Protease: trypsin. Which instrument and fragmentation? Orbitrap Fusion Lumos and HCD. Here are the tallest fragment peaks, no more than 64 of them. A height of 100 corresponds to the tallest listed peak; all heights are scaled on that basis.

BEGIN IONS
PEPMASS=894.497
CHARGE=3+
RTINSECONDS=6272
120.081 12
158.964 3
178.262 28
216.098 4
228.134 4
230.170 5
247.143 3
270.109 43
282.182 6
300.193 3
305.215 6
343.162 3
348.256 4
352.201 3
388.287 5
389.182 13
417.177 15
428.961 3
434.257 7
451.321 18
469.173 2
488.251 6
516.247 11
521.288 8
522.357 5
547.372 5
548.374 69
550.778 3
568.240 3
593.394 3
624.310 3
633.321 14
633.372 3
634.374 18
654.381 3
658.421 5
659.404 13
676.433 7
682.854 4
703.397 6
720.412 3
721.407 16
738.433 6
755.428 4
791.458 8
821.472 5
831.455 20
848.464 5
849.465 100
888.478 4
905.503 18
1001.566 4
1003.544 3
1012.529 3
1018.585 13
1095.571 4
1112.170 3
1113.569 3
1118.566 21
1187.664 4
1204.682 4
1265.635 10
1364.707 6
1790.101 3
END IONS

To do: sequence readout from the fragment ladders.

Precursor m/z = 894.497, charge = 3+, neutral mass = 2680.469 Da.

y series, read from the C-terminus, beginning at water plus a proton (19.018):
y1 451.321: +432.303 = K(+304.21)
y2 548.374: +97.053 = P
y3 676.433: +128.059 = Q
y4 791.458: +115.025 = D
y5 905.503: +114.045 = N
y6 1018.585: +113.082 = L/I
y? 1204.682: +186.097 = a gap that fits W, or S + V (order open)
Between the last y ion and the whole peptide (MH+): 1476.79 = a stretch that the mass alone does not identify

b ladder from the N-terminus, baseline proton = 1.007:
b1 434.257: +433.250 = E with the terminal +304.21
b2 521.288: +87.031 = S
b3 634.374: +113.086 = L/I
b4 721.407: +87.033 = S
b5 849.465: +128.058 = Q
b7 1003.544: +154.079 = a gap that fits G + P (order open)
b8 1118.566: +115.022 = D
b9 1265.635: +147.069 = F
b10 1364.707: +99.072 = V

From b 1364.707, y 1204.682 and the neutral mass: 113.09 = L/I

Sequence with mass gaps: [+304.2071]-ESLSQ<154.079>DFVL<186.097>LNDQPK[+304.2071]. Mass does not tell L from I, so L stands for either.

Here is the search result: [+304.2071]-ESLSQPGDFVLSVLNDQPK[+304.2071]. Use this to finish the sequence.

The gap of 154.079 is PG, calculated 154.074.
The gap of 186.097 is SV, calculated 186.100.
Calculated mass 2680.457 Da; observed 2680.469 Da.

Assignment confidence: confident
Peak labels: 451.321: y1, 548.374: y2, 676.433: y3, 791.458: y4, 905.503: y5, 1018.585: y6, 1204.682: y8, 434.257: b1, 521.288: b2, 634.374: b3, 721.407: b4, 849.465: b5, 1003.544: b7, 1118.566: b8, 1265.635: b9, 1364.707: b10, 658.421: y3-H2O, 659.404: y3-NH3, 1001.566: y6-NH3, 1187.664: y8-NH3, 703.397: b4-H2O, 831.455: b5-H2O, 821.472: a5, 216.098: int(SQ), 228.134: int(LN), 247.143: int(FV), 270.109: int(PGD), 282.182: int(VLS-H2O), 300.193: int(VLS), 343.162: int(LND), 417.177: int(PGDF), 516.247: int(PGDFV), 120.081: F immonium, 305.215: tag ion